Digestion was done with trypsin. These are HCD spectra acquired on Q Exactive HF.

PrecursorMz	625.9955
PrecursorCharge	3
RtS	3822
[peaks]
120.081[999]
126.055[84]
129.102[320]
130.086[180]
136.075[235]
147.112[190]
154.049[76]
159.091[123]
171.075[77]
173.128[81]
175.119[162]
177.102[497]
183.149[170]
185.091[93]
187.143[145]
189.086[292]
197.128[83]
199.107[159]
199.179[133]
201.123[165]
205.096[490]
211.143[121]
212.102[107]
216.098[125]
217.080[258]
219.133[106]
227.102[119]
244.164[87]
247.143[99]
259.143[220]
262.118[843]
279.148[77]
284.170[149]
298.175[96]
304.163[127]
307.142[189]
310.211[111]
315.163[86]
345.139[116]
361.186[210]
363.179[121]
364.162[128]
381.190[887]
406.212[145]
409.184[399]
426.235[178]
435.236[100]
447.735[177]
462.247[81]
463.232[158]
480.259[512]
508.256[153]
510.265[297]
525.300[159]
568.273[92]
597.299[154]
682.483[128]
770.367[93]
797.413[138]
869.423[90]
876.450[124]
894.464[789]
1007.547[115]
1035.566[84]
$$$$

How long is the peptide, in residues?
17 residues in total.

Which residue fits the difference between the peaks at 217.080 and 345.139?
Taking the difference yields 128.059, in agreement with glutamine (Q), residue mass 128.059.

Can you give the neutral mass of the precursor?
1874.965 Da, which is the difference m/z − 1.00728 multiplied by 3.

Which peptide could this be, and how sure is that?
SEQPLSQVLPSLSPEHK (99%)

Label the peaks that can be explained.
y1 (147.11); y2 (284.17); y4 (510.27); y5 (597.30); y7 (797.41); y8 (894.46); y8 2+ (447.74); y9 (1007.55); b2 (217.08); b3 (345.14); b7 (770.37); b8 (869.42); y1-H2O (129.10); y1-NH3 (130.09); y8-H2O (876.45); a2 (189.09); int PLS (298.18); int VLP (310.21); int SQV (315.16); int PEH (364.16); int QPLS (426.24); int PLSQV (525.30)

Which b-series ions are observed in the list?
b2, b3, b7 and b8.

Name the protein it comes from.
Serine/arginine repetitive matrix protein 2 (Srrm2, Q8BTI8), residues 1204 to 1220.

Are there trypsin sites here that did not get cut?
Missed cleavages: none.